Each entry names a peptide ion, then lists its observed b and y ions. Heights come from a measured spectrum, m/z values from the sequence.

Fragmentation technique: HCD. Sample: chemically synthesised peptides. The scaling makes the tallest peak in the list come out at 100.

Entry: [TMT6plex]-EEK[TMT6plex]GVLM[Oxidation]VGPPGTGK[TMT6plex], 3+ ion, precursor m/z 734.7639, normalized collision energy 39
> 344.713 <18> [y5(2+)]
> 359.213 <24> [b1]
> 376.276 <59> [y1]
> 393.240 <41> [y6(2+)]
> 423.260 <5> [b3(2+)]
> 433.297 <37> [y2]
> 451.771 <22> [b4(2+)]
> 488.255 <28> [b2]
> 501.305 <77> [b5(2+)]
> 534.345 <18> [y3]
> 557.847 <99> [b6(2+)]
> 591.366 <42> [y4]
> 601.344 <20> [y10(2+)]
> 631.365 <39> [b7(2+)]
> 680.899 <9> [b8(2+)]
> 688.419 <100> [y5]
> 709.410 <12> [b9(2+)]
> 785.472 <44> [y6]
> 842.493 <39> [y7]
> 845.513 <9> [b3]
> 902.535 <13> [b4]
> 941.562 <8> [y8]
> 1001.603 <14> [b5]
> 1114.687 <13> [b6]

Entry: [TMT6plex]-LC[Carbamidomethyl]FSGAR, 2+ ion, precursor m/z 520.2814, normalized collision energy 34
> 175.119 <100> [y1]
> 303.178 <10> [y3]
> 343.254 <52> [b1]
> 390.210 <13> [y4]
> 503.285 <40> [b2]
> 537.278 <18> [y5]
> 650.353 <33> [b3]
> 697.309 <79> [y6]
> 737.385 <41> [b4]
> 794.407 <84> [b5]
> 865.444 <67> [b6]

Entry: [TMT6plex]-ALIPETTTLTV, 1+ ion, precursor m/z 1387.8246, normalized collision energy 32
> 301.207 <16> [b1]
> 414.291 <78> [b2]
> 527.375 <100> [b3]
> 753.471 <11> [b5]
> 854.518 <7> [b6]
> 861.456 <6> [y8]
> 955.566 <6> [b7]
> 1056.614 <7> [b8]
> 1169.698 <6> [b9]
> 1270.746 <4> [b10]

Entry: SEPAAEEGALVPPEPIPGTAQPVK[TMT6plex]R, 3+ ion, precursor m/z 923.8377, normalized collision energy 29
> 175.119 <2> [y1]
> 456.209 <1> [b5]
> 585.251 <1> [b6]
> 591.861 <8> [y9(2+)]
> 696.930 <11> [y11(2+)]
> 714.294 <1> [b7]
> 728.498 <2> [y4]
> 761.451 <2> [y12(2+)]
> 809.978 <11> [y13(2+)]
> 842.353 <5> [b9]
> 858.504 <100> [y14(2+)]
> 908.038 <5> [y15(2+)]
> 955.437 <4> [b10]
> 1028.609 <2> [y18(2+)]
> 1054.505 <2> [b11]
> 1085.663 <1> [y8]
> 1182.716 <18> [y9]
> 1295.800 <1> [y10]
> 1392.852 <9> [y11]
> 1521.895 <2> [y12]
> 1618.948 <3> [y13]
> 1716.001 <3> [y14]

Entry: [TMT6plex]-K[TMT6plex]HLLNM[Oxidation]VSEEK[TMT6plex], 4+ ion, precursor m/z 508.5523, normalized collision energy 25
> 317.684 <1> [y3(2+)]
> 355.571 <20> [b5(3+)]
> 361.200 <5> [y4(2+)]
> 362.747 <2> [b2(2+)]
> 376.276 <23> [y1]
> 404.583 <100> [b6(3+)]
> 419.289 <4> [b3(2+)]
> 437.605 <13> [b7(3+)]
> 466.616 <27> [b8(3+)]
> 475.831 <9> [b4(2+)]
> 505.318 <36> [y2]
> 509.630 <14> [b9(3+)]
> 532.853 <29> [b5(2+)]
> 552.645 <2> [b10(3+)]
> 606.370 <55> [b6(2+)]
> 634.361 <40> [y3]
> 655.905 <26> [b7(2+)]
> 699.421 <6> [b8(2+)]
> 721.393 <59> [y4]
> 763.942 <4> [b9(2+)]
> 820.461 <4> [y5]

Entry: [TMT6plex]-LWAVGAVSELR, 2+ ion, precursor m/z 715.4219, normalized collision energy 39
> 175.119 <65> [y1]
> 288.203 <99> [y2]
> 343.254 <100> [b1]
> 417.246 <3> [y3]
> 504.278 <4> [y4]
> 529.334 <27> [b2]
> 600.371 <29> [b3]
> 603.346 <3> [y5]
> 674.383 <3> [y6]
> 699.439 <16> [b4]
> 731.405 <17> [y7]
> 756.461 <14> [b5]
> 827.498 <18> [b6]
> 830.473 <11> [y8]
> 901.510 <16> [y9]
> 926.566 <6> [b7]
> 1013.598 <4> [b8]
> 1087.589 <25> [y10]
> 1142.641 <4> [b9]
> 1255.725 <2> [b10]

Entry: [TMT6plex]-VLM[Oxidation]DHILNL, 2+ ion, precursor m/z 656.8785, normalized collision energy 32
> 246.145 <7> [y2]
> 329.239 <3> [b1]
> 359.229 <4> [y3]
> 421.226 <100> [b5(2+)]
> 442.323 <2> [b2]
> 477.768 <43> [b6(2+)]
> 534.310 <21> [b7(2+)]
> 589.358 <2> [b3]
> 591.331 <16> [b8(2+)]
> 609.372 <1> [y5]
> 704.385 <8> [b4]
> 841.444 <12> [b5]
> 954.528 <3> [b6]

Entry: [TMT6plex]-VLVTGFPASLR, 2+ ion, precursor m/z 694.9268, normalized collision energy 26
> 175.119 <32> [y1]
> 329.239 <90> [b1]
> 375.235 <3> [y3]
> 442.323 <57> [b2]
> 541.391 <58> [b3]
> 543.325 <16> [y5]
> 642.439 <26> [b4]
> 690.393 <10> [y6]
> 699.460 <14> [b5]
> 747.415 <30> [y7]
> 846.529 <51> [b6]
> 848.462 <64> [y8]
> 947.531 <51> [y9]
> 1014.619 <11> [b8]
> 1060.615 <100> [y10]
> 1101.651 <10> [b9]
> 1214.735 <16> [b10]

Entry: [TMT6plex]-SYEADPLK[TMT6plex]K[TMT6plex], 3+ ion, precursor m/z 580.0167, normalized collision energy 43
> 317.202 <22> [b1]
> 367.270 <5> [y2(2+)]
> 376.276 <24> [y1]
> 423.812 <3> [y3(2+)]
> 472.339 <100> [y4(2+)]
> 480.266 <9> [b2]
> 529.852 <1> [y5(2+)]
> 565.371 <2> [y6(2+)]
> 609.308 <14> [b3]
> 680.345 <7> [b4]
> 681.887 <1> [b8(2+)]
> 711.424 <1> [y8(2+)]
> 733.534 <3> [y2]
> 795.372 <41> [b5]
> 943.670 <5> [y4]
> 1005.509 <1> [b7]